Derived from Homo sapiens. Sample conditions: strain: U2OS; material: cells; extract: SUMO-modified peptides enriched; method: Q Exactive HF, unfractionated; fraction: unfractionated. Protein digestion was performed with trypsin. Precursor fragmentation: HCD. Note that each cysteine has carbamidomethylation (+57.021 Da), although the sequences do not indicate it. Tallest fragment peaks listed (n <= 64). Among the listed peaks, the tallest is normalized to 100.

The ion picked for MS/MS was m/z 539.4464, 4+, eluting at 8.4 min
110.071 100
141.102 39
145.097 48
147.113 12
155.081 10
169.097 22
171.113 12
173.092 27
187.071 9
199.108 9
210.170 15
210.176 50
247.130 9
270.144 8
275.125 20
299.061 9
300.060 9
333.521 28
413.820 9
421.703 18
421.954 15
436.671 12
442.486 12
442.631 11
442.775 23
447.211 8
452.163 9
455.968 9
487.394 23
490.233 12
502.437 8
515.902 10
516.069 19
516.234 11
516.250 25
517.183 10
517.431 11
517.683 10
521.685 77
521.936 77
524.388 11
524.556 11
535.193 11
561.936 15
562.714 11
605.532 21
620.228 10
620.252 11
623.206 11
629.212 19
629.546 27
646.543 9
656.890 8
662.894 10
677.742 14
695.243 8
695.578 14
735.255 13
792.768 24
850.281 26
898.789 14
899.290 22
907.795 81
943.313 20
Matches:
* APTADDDDDDHDDHEDNDK, near certain
Modifications: none | Theoretical neutral mass: 2153.7530 Da | Precursor mass error: +1.6 ppm | Cleavages seen: 13 of 18 | Protein: Nucleolar protein 4-like (NOL4L, Q96MY1) | Position in protein: 157-175 | Taxon: Homo sapiens | Observed mass: 2153.756 Da
What each peak is:
| m/z | ion |
|---|---|
| 110.071 | imm. H |
| 907.795 | y(15)^2+ |
| 521.685 | y(18)^4+ |
| 521.936 | y(18)^4+ M+1 |
| 145.097 | internal TA-CO |
| 141.102 | a(2) |
| 173.092 | internal TA |
| 629.546 | y(16)^3+ M+1 |
| 850.281 | y(14)^2+ |
| 792.768 | y(13)^2+ |
| 169.097 | b(2) |
| 899.290 | y(15)-NH3^2+ |
| 605.532 | y(15)^3+ |
| 943.313 | y(16)^2+ |
| 629.212 | y(16)^3+ |
| 677.742 | y(11)^2+ |
| 695.578 | y(18)^3+ M+1 |
| 898.789 | y(15)-H2O^2+ |
| 735.255 | y(12)^2+ |
| 147.113 | y(1) |
| 436.671 | y(7)^2+ |
| 171.113 | internal PT-CO |
| 562.714 | y(9)^2+ |
| 535.193 | parent-NH3^4+ |
| 620.252 | y(5) |
| 620.228 | y(10)^2+ |
| 155.081 | internal TA-H2O |
| 662.894 | y(17)^3+ |
| 199.108 | internal PT |
| 452.163 | y(11)^3+ |
| 187.071 | internal AD |
| 413.820 | y(10)^3+ |
| 270.144 | b(3) |
| 695.243 | y(18)^3+ |